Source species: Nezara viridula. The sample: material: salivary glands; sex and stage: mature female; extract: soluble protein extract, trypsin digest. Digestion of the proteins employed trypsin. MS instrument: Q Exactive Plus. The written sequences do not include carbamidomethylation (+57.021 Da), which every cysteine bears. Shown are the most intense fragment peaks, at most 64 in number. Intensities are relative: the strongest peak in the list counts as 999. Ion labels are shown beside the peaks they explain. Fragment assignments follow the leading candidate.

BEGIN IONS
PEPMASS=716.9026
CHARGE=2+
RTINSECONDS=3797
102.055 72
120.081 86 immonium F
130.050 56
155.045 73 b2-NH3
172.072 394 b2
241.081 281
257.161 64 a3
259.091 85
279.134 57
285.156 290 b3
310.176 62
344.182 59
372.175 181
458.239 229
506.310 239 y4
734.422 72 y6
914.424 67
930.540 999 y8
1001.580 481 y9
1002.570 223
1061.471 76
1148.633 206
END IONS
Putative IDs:
  GNLFAPVIDAFIR | high, 99%
Modified residues: none
Explained intensity: 62%
Backbone bonds with an ion: 6 of 12
Organism: Nezara viridula
Precursor neutral mass: 1431.791 Da
Residues whose order the peaks leave open: G1-N2, P6-V7, I8-D9, A10-R13